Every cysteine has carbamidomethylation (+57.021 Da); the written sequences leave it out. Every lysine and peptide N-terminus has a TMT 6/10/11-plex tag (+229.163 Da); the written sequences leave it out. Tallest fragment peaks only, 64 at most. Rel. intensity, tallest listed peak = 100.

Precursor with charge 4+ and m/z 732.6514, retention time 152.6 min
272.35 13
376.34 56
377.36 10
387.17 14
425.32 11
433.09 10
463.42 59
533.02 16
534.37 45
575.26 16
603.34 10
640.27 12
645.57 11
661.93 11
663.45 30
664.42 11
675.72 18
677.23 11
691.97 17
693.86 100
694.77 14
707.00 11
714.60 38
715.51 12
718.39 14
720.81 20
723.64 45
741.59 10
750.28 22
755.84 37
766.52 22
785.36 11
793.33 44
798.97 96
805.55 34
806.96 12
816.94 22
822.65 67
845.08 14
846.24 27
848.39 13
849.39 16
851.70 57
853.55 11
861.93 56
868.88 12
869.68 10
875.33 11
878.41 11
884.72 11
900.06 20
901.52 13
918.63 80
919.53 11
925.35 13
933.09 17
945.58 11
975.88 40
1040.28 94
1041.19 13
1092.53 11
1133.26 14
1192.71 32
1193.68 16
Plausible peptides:
1) STQVPHFLLEDLLLNEWEASK (0.99)
Modified residues: only the fixed ones; Calculated monoisotopic mass: 2926.5846 Da; Mass error: -2.8 ppm; Matched intensity: 36%; Backbone bonds with an ion: 9 of 20; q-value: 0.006; Species: Homo sapiens; Order not shown by the fragments: S1-L12
Ion assignments: 376.34 (y1+) | 377.36 (y1+ 13C) | 425.32 (y5++) | 463.42 (y2+) | 534.37 (y3+) | 603.34 (y8++) | 645.57 (b4+ or y4-H2O+) | 663.45 (y4+) | 664.42 (y4+ 13C) | 805.55 (b12++) | 849.39 (y5+) | 861.93 (b13++) | 918.63 (b14++) | 975.88 (b15++) | 1040.28 (b16++) | 1092.53 (y7+) | 1133.26 (b17++ or y17-H2O++)

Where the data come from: The analysed material came from Homo sapiens. Digestion of the proteins employed trypsin. Setup: Orbitrap Fusion Lumos, CID. MS2 resolution: low (0.5 m/z tolerance).